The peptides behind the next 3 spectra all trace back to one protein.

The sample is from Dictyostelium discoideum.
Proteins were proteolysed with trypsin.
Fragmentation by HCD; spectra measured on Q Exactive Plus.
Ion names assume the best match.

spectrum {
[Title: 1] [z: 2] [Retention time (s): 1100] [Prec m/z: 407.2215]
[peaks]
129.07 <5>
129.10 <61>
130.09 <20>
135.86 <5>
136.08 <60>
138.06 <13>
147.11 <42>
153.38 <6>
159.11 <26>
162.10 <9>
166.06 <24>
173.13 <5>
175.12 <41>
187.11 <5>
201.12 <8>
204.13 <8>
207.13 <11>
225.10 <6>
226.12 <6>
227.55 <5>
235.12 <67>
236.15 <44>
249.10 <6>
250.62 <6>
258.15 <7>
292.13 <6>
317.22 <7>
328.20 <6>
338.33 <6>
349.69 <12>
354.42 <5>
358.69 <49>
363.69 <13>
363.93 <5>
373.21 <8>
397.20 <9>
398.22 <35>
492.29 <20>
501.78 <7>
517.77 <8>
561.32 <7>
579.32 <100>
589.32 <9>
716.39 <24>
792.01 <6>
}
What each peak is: 175.12 [y1] | 492.29 [y4] | 579.32 [y5] | 716.39 [y6] | 358.69 [y6^2+] | 235.12 [b2] | 328.20 [y3-NH3] | 561.32 [y5-H2O] | 349.69 [y6-H2O^2+] | 207.13 [a2] | 398.22 [p-H2O^2+] | 225.10 [int HS] | 292.13 [int SFG]
Potential peptides:
  PHSFGLR - probable

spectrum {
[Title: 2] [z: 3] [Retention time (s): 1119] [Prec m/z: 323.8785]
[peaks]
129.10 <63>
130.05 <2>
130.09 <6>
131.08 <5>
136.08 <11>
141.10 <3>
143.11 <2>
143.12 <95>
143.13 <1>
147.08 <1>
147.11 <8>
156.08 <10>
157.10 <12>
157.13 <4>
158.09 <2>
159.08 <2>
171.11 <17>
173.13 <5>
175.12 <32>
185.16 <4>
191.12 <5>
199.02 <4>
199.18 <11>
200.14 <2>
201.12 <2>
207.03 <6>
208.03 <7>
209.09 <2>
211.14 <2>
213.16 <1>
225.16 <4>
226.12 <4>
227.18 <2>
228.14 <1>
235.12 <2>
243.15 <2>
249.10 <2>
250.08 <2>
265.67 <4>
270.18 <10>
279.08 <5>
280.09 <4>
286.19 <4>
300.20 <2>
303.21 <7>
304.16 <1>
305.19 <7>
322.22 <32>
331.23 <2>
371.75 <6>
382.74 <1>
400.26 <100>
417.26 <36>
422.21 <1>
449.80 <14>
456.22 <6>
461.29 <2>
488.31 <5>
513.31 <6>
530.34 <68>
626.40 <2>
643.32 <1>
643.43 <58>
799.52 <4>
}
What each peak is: 175.12 [y1] | 303.21 [y2] | 417.26 [y3] | 530.34 [y4] | 265.67 [y4^2+] | 643.43 [y5] | 322.22 [y5^2+] | 371.75 [y6^2+] | 799.52 [y7] | 400.26 [y7^2+] | 449.80 [y8^2+] | 300.20 [y8^3+] | 171.11 [b2] | 228.14 [b3] | 158.09 [y1-NH3] | 286.19 [y2-NH3] | 513.31 [y4-NH3] | 626.40 [y5-NH3] | 143.12 [a2] | 200.14 [a3] | 129.10 [int VG-CO] | 157.10 [int VG] | 185.16 [int VI-CO] | 199.18 [int II-CO] | 213.16 [int VI] | 227.18 [int II] | 243.15 [int NK] | 270.18 [int GVI]
Potential peptides:
  AVGVIINKR - secure

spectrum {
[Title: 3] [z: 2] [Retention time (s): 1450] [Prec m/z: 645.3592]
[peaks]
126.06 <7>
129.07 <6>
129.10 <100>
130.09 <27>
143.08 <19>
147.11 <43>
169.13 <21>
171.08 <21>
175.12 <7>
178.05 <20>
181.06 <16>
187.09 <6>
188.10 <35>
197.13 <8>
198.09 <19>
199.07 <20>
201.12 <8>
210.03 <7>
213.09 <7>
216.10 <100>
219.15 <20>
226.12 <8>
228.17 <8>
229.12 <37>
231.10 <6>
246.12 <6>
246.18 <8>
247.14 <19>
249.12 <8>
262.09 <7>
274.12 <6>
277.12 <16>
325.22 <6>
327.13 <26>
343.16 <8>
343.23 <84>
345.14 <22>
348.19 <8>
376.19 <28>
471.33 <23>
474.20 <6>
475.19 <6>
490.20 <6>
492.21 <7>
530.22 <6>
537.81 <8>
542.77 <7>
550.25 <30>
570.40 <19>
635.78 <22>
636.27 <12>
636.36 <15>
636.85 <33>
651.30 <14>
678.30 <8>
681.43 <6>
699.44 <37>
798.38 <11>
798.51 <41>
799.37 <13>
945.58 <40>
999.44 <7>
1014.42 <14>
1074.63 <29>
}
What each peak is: 147.11 [y1] | 246.18 [y2] | 343.23 [y3] | 471.33 [y4] | 570.40 [y5] | 699.44 [y6] | 798.51 [y7] | 945.58 [y8] | 1074.63 [y9] | 537.81 [y9^2+] | 216.10 [b2] | 345.14 [b3] | 492.21 [b4] | 129.10 [y1-H2O] | 130.09 [y1-NH3] | 228.17 [y2-H2O] | 325.22 [y3-H2O] | 681.43 [y6-H2O] | 198.09 [b2-H2O] | 199.07 [b2-NH3] | 327.13 [b3-H2O] | 474.20 [b4-H2O] | 475.19 [b4-NH3] | 188.10 [a2] | 636.36 [p-H2O^2+] | 636.85 [p-NH3^2+] | 169.13 [int PV-CO] | 197.13 [int PV] | 213.09 [int TE-H2O] | 219.15 [int FV-CO] | 231.10 [int TE] | 247.14 [int FV] | 249.12 [int EF-CO] | 277.12 [int EF] | 376.19 [int EFV]
Potential peptides:
  NTEFVEVKPVK - secure
Further peaks fit a co-eluting peptide: LDNM(+15.99)FTSDSNK (2+, m/z 644.28): 229.12 [b2] | 343.16 [b3] | 348.19 [y3] | 550.25 [y5] | 651.30 [y6]

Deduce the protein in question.
Large ribosomal subunit protein eL21 (rpl21, Q54X53).

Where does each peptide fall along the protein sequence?
PHSFGLR (2-8), AVGVIINKR (71-79), NTEFVEVKPVK (145-155).

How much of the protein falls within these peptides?
They cover 17% of the protein, 27 of its 160 residues.